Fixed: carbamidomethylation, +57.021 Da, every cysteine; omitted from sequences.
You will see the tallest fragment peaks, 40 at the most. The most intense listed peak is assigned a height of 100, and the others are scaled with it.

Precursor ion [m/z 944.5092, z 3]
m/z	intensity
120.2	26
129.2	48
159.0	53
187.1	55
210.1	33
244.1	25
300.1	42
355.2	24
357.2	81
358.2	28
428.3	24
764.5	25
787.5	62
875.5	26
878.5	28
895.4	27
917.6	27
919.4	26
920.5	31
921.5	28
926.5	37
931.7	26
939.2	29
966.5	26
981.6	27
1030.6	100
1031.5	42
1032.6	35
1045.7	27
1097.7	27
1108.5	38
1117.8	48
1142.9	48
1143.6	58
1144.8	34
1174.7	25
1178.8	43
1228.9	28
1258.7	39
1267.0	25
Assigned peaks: 120.2 imm(F), 159.0 a2, 187.1 b2, 300.1 b3, 357.2 y3 or b4, 428.3 y4, 787.5 y7 or b16(2+), 926.5 y9-NH3, 1030.6 y10, 1031.5 y10 isotope, 1117.8 y22(2+), 1143.6 y11, 1144.8 y11 isotope, 1258.7 y12, 1267.0 y25(2+)
Suggested sequence: SVLGQLGITKVFSN[+0.9840]GADLSGVTEEAPLK (more likely than not, 65%); else SVLGQ[+0.9840]LGITKVFSNGADLSGVTEEAPLK (less likely, 10%)
Positional isomers that this scan does not fully resolve.
Observed mass: 2830.506 Da

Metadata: Organism(s): Homo sapiens. Conditions of this sample: material: cerebrospinal fluid. Digestion enzyme: trypsin. Acquisition: HCD on Orbitrap Fusion Lumos. Fragments were measured at unit resolution, so match them within 0.5 m/z.